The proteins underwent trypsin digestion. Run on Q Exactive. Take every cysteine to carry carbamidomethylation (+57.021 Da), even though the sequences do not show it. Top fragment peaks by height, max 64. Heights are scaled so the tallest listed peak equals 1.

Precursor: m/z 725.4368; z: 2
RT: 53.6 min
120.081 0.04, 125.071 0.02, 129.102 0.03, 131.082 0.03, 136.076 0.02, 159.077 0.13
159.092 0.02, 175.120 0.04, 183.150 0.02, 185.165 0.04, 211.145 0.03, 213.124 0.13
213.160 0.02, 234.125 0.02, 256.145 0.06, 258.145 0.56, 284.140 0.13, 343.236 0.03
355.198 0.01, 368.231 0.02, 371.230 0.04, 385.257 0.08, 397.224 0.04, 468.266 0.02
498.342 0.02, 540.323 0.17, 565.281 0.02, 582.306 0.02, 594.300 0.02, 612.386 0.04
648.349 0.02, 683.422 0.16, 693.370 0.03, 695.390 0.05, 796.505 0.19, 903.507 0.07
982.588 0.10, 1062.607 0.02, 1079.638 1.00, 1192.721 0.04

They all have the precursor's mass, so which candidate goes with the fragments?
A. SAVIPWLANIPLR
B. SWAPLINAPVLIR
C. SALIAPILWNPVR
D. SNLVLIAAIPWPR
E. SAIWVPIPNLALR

A
The b and y ion matches total 13 for A, 1 for B, 3 for C, 1 for D and 4 for E.

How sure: near certain, 99%
Assignments:
175.120  y1
385.257  y3
498.342  y4
612.386  y5
683.422  y6
796.505  y7
982.588  y8
1079.638  y9
540.323  y9++
1192.721  y10
159.077  b2
258.145  b3
371.230  b4
368.231  y3-NH3
1062.607  y9-NH3
131.082  a2
343.236  a4
183.150  internal IP-CO
185.165  internal VI-CO
211.145  internal IP
213.160  internal VI
256.145  internal PW-CO
284.140  internal PW
397.224  internal IPW
582.306  internal PWLAN
695.390  internal PWLANI
159.092  W immonium